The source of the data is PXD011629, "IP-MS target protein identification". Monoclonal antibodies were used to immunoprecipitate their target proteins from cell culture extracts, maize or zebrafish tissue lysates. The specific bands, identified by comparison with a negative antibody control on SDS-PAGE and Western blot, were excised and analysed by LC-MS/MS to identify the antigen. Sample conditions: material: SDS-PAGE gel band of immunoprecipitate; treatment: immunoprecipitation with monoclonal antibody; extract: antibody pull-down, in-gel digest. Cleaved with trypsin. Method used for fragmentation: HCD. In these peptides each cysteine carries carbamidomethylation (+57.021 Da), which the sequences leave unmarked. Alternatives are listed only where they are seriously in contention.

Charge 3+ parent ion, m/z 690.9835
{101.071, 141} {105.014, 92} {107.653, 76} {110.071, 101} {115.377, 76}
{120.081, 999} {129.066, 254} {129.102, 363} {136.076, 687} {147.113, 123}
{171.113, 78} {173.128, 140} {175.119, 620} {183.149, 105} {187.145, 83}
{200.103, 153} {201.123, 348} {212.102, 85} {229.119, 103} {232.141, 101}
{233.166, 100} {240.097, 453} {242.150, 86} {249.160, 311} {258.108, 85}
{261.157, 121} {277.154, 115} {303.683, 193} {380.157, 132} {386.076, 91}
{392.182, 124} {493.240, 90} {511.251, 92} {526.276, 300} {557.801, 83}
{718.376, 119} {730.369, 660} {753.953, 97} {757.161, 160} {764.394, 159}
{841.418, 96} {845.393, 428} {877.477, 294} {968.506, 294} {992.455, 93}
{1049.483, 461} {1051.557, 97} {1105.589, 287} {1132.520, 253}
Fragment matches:
101.071 → immonium Q
120.081 → immonium F
173.128 → int SL-CO
175.119 → y1
200.103 → int QA
201.123 → int SL
232.141 → y2
233.166 → int LF-CO
240.097 → b2-H2O
258.108 → b2
261.157 → int LF
511.251 → b5-H2O
526.276 → y4
730.369 → y6
845.393 → y7
992.455 → y8
1049.483 → y9
1132.520 → y10-CH4SO
First choice: EQASLFAQM[+15.9949]GFDGFFFGR, probability 0.90
Modified residues: oxidation on M9 | Calculated monoisotopic mass: 2069.9305 Da | Intensity explained: 52% | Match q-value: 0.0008 | Source protein: Lysosomal alpha-mannosidase (MAN2B1, O00754) | Residues: 203-220 | Taxon: Homo sapiens | Precursor neutral mass: 2069.929 Da | Order not fixed by the main ion series: E1-Q2, A3-M9, G13-F14